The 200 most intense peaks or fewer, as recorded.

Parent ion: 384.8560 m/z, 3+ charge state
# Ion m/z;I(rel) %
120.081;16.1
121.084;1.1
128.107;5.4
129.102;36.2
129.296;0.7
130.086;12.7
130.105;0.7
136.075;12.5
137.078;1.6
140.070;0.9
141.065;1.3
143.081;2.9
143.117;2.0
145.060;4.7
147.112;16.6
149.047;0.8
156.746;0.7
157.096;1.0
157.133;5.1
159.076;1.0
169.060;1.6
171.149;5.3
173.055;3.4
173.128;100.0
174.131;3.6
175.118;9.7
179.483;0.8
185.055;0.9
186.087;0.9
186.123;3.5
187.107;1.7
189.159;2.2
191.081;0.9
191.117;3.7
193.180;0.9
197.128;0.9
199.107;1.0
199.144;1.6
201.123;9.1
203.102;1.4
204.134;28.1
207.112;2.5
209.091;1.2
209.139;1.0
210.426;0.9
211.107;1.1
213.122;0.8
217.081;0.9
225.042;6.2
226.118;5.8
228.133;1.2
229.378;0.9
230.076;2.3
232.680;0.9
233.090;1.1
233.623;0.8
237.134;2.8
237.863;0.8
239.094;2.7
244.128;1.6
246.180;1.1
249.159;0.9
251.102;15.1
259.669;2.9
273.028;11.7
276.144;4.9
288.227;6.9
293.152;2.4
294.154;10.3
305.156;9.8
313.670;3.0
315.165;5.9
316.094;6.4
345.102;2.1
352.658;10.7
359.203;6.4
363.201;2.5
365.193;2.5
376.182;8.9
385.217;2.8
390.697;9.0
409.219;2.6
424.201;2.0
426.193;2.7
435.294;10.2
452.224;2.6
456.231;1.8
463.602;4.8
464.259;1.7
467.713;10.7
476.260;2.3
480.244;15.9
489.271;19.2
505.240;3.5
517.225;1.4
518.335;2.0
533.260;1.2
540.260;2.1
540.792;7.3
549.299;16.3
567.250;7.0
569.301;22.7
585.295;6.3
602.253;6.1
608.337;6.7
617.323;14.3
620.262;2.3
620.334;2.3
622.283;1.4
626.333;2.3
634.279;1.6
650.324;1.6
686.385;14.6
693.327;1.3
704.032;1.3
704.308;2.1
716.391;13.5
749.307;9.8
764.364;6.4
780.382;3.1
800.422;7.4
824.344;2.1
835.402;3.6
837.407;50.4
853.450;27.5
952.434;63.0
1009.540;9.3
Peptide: SIDGGDKFEGK
Est. probability: 0.99
Monoisotopic mass: 1151.5459 Da; Error: +0.3 ppm; Backbone bonds with an ion: 8 of 10; Observed mass: 1151.546 Da; Stretches of unproven order: G5-D6, F8-E9
Peak assignments: {"120.081": "F immonium", "121.084": "F immonium iso1", "129.102": "y1-H2O", "130.086": "y1-NH3", "130.105": "y1-H2O iso1", "145.060": "int. DG-CO", "147.112": "y1", "173.055": "int. DG", "173.128": "a2", "174.131": "a2 iso1", "186.123": "y2-H2O", "187.107": "y2-NH3", "201.123": "b2", "204.134": "y2", "230.076": "int. DGG", "244.128": "int. DK", "315.165": "y3-H2O", "345.102": "int. DGGD", "390.697": "y7 2+", "467.713": "y9-H2O 2+", "480.244": "y4", "533.260": "y10 2+", "608.337": "y5", "780.382": "y7", "837.407": "y8", "952.434": "y9"}

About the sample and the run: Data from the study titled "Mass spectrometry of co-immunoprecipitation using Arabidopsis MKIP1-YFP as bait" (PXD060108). Organism of origin: Arabidopsis thaliana. The sample: strain: Col-0; extract: anti-YFP co-immunoprecipitate. Enzymatic digestion was performed using trypsin. The data come from Q Exactive. Fragment peaks have been charge-reduced to 1+ wherever their charge could be determined.